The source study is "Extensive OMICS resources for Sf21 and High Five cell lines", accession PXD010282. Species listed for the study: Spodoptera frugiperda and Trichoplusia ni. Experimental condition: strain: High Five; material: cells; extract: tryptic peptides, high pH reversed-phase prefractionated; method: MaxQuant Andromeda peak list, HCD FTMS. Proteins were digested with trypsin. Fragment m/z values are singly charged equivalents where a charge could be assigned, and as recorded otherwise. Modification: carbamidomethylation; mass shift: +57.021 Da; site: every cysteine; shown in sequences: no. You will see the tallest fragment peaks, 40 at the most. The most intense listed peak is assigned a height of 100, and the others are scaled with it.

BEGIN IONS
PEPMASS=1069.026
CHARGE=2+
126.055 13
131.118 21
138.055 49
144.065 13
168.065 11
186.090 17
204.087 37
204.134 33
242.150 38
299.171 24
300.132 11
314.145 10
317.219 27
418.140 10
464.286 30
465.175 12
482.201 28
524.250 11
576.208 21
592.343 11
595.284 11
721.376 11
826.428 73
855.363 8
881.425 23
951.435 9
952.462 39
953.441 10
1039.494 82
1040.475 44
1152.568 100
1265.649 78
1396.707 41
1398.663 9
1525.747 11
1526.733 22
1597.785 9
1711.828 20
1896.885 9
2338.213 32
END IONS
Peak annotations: 204.134 = y2; 242.150 = b2; 299.171 = b3; 300.132 = int(GQN); 314.145 = int(QGQ); 317.219 = y3; 418.140 = int(CEQ); 464.286 = y4; 524.250 = b5-NH3; 592.343 = y5; 595.284 = b6-NH3; 721.376 = y6; 855.363 = b8-NH3; 881.425 = y7; 952.462 = y8; 1039.494 = y9; 1152.568 = y10; 1265.649 = y11; 1396.707 = y12; 1398.663 = b13-H2O; 1525.747 = y13
Best hit: IQGQNAEMLLSACEQFLGK
P(correct): 99%
Lower-ranked matches: nothing close
Modifications: only the fixed ones; Elemental formula: C91H149N25O30S2; Calculated monoisotopic mass: 2136.0344 Da; Intensity explained: 58%; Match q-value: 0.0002; Observed mass: 2136.037 Da; Stretches of unproven order: I1-Q2, Q4-A6, G18-K19